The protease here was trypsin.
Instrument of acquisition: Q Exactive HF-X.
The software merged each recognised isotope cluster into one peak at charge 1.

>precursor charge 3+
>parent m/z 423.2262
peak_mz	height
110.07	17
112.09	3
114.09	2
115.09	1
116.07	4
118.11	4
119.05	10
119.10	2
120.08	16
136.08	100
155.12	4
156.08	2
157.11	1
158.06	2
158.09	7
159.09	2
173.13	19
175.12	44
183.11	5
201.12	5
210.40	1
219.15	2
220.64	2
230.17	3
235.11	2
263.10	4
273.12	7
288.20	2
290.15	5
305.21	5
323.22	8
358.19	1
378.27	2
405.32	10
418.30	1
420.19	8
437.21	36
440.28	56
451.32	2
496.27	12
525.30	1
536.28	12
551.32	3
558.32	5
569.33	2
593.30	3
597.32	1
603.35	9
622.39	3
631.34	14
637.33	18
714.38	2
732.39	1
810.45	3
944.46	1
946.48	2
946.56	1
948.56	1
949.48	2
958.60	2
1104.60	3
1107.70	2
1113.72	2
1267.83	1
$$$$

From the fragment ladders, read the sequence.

From precursor m/z 423.2262 and charge 3+, the neutral mass comes to 1266.657 Da.

Stepping through the y ions from the C-terminus, beginning from water plus a proton (19.018):
y1 175.12: +156.10 = R
y2 290.15: +115.03 = D
y3 437.21: +147.06 = F
y4 536.28: +99.07 = V
y5 637.33: +101.05 = T
End of the y ladder to MH+: 630.33 = maybe Y + Y, after taking off the terminal +304.21

b ions in order from the N-terminus, measured from a proton (1.007):
b2 631.34: +630.33 = maybe Y + Y, after taking off the terminal +304.21
b3 732.39: +101.05 = T

These singly charged ions give only part of the sequence: [630.33]TVFDR.

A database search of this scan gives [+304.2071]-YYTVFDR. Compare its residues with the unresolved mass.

[+304.2071]-YY weighs 630.334, for the gap of 630.33.
Total: 1266.657 Da calculated, 1266.657 Da from the precursor.

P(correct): 0.95
Interpreted peaks: imm R-NH3 = 112.09; imm F = 120.08; imm Y = 136.08; y1-H2O = 157.11; y1-NH3 = 158.09; internal-TV-CO = 173.13; y1 = 175.12; internal-TV-H2O = 183.11; internal-TV = 201.12; internal-FD-CO = 235.11; internal-FD = 263.10; y2-NH3 = 273.12; y2 = 290.15; cleaved tag = 305.21; y3-NH3 = 420.19; y3 = 437.21; a1 = 440.28; y4 = 536.28; a2 = 603.35; b2 = 631.34; y5 = 637.33; b3-H2O = 714.38; b3 = 732.39